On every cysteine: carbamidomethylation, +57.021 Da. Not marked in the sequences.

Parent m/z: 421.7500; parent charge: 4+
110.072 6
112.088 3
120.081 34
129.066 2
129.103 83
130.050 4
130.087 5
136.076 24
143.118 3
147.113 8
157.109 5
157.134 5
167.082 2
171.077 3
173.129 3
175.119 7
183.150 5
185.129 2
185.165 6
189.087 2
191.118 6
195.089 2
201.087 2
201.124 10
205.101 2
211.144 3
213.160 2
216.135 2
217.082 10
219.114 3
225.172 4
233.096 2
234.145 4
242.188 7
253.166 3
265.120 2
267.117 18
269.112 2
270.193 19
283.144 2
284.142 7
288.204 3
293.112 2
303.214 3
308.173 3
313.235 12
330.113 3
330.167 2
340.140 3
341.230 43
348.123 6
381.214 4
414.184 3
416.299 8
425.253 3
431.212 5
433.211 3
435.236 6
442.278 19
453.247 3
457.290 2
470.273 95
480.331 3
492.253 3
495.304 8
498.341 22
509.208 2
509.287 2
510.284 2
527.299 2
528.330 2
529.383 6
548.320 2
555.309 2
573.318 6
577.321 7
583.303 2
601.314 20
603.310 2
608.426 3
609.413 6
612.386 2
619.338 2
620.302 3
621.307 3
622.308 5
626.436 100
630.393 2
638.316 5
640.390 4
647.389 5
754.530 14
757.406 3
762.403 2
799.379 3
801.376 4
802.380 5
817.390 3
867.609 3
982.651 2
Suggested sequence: RIAEMTDIKPILRK
Posterior probability: 0.90
Calculated monoisotopic mass: 1682.9865 Da
Precursor mass error: -9.3 ppm
Intensity explained: 63%
From protein: Presequence protease, mitochondrial (PITRM1, Q5JRX3)
Measured neutral mass: 1682.971 Da
Fragment assignments: y1 147.113, y2 303.214, y3 416.299, y4 529.383, y5 626.436, y6 754.530, y7 867.609, y8 982.651, b2 270.193, b3 341.230, b4 470.273, b5 601.314, b7 817.390, y1-H2O 129.103, y1-NH3 130.087, y5-NH3 609.413, b2-NH3 253.166, b4-NH3 453.247, b5-H2O 583.303, b7-H2O 799.379, a3 313.235, a4 442.278, a5 573.318, int IA-CO 157.134, int PI-CO 183.150, int IA 185.129, int TD-CO 189.087, int AE 201.087, int MT-CO 205.101, int PI 211.144, int TD 217.082, int MT 233.096, int IK 242.188, int MTD-H2O 330.113, int TDI 330.167, int MTD 348.123, int PILR 480.331, imm(R-NH3) 112.088

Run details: Sample origin: Homo sapiens. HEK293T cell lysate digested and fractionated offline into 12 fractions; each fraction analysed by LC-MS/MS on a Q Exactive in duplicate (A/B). Recorded for this sample: strain: HEK293T; material: cells; method: Q Exactive, data-dependent MS/MS. Protease used: trypsin. Fragmentation method: HCD.